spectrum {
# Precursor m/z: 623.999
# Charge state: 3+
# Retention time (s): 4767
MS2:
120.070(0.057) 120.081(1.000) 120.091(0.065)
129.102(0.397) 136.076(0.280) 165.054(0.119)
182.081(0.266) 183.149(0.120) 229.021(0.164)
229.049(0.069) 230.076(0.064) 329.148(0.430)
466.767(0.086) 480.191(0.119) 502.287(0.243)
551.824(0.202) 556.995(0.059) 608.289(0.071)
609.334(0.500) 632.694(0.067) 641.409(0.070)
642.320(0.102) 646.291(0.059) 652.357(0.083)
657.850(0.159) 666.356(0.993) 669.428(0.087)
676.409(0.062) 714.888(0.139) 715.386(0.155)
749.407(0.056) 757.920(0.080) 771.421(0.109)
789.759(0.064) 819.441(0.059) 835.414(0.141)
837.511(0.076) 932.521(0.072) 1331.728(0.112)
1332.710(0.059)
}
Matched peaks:
182.081 → y1 +Y
329.148 → y2 +F
641.409 → b6
932.521 → b9 +GYA
466.767 → b9++
502.287 → b10++ +A
551.824 → b11++ +V
609.334 → b12++ +D
666.356 → b13++ +N
714.888 → b14++ +P
771.421 → b15++ +I
657.850 → b13-NH3++
230.076 → DN internal
120.081 → Imm-F
136.076 → Imm-Y
715.386 → b14++ isotope
Best match: KRSLGVGYAAVDNPIFY (near certain, 99%)
PTMs: none
Monoisotopic mass: 1868.9785 Da
Share of listed intensity explained: 67%
Bond coverage: 9 of 16
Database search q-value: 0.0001
Protein match: NAD(P) transhydrogenase, mitochondrial (NNT, Q13423)
Location: 1042-1058
Species: Homo sapiens
Order taken from the database: K1-V6, G7-A9

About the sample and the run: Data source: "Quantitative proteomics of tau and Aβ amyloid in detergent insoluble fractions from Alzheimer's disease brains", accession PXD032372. The material is from Homo sapiens. Conditions of this sample: material: frontal cortex; clinical group: Alzheimer's disease. Enzyme used for proteolysis: Lys-N. Setup: Orbitrap Eclipse, HCD.